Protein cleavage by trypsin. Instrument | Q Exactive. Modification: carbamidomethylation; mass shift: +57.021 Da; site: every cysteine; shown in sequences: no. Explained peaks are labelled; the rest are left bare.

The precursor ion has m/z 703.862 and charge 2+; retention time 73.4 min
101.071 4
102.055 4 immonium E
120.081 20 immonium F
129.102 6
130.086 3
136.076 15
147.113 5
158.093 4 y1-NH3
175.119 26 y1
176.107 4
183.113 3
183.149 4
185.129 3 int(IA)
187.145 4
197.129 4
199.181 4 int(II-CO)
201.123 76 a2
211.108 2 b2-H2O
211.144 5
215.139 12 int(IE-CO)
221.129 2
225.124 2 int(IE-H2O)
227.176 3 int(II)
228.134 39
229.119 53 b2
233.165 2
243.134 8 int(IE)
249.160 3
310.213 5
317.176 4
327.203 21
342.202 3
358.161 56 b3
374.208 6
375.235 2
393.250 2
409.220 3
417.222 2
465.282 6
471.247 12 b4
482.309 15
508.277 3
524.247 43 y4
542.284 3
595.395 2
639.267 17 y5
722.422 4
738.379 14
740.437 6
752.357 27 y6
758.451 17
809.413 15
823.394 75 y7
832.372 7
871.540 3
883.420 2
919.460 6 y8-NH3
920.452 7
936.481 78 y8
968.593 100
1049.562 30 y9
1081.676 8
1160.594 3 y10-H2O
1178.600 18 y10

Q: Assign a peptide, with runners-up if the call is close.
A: {"DIEIIALDSFDR": "high"}
Likely co-fragmented peptide: LNVLPIYIPPLR/2 at m/z 704.44, with b2 228.134, b3 327.203, y4 482.309, y5 595.395, y6 758.451, y7 871.540, y8 968.593, y9 1081.676